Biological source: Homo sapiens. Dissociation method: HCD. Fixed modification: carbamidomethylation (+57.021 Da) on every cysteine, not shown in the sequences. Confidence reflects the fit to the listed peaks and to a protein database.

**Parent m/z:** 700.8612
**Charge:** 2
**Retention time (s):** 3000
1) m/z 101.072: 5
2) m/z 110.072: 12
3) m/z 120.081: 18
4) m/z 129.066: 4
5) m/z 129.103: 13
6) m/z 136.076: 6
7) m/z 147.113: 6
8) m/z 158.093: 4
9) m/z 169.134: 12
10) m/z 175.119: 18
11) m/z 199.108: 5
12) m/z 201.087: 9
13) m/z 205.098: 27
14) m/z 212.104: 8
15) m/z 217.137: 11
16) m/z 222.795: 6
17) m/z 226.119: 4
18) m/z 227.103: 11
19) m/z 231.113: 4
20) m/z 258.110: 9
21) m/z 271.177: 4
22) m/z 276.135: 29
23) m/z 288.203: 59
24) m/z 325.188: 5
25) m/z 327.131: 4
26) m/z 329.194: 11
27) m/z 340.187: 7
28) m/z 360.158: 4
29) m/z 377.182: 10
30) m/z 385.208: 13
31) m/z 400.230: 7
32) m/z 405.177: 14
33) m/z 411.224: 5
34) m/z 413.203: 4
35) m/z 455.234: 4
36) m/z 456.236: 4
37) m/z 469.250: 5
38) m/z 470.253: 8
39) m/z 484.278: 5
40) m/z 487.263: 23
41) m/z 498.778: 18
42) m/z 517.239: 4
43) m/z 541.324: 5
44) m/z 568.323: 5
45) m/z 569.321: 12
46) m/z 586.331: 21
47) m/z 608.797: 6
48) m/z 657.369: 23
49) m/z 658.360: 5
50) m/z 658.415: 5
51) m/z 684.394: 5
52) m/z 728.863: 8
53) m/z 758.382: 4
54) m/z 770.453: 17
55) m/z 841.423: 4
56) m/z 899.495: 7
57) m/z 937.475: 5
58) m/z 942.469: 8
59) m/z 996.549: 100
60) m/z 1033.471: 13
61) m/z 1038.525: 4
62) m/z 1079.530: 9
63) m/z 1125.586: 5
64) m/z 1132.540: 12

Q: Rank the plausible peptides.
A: FGAEPELAVSAPGR
Confidence: confident
Alternatives: n/a

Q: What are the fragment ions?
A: 175.119 -> y1; 329.194 -> y3; 400.230 -> y4; 487.263 -> y5; 586.331 -> y6; 657.369 -> y7; 770.453 -> y8; 899.495 -> y9; 996.549 -> y10; 498.778 -> y10^2+; 1125.586 -> y11; 205.098 -> b2; 276.135 -> b3; 405.177 -> b4; 158.093 -> y1-17; 469.250 -> y5-18; 568.323 -> y6-18; 377.182 -> a4; 101.072 -> int(GA-28); 129.066 -> int(GA); 199.108 -> int(EP-28); 201.087 -> int(AE); 226.119 -> int(APG); 227.103 -> int(EP); 258.110 -> int(GAE); 340.187 -> int(PEL); 411.224 -> int(PELA); 120.081 -> Imm-F

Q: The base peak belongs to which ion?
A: It is y10 at m/z 996.549: the last 10 residues (PELAVSAPGR), charge 1+.

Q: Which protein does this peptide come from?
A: Galactokinase (GALK1, P51570), residues 24 to 37.

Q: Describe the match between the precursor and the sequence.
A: Referenced to the computed m/z of 700.8621, the error is -1.2 ppm.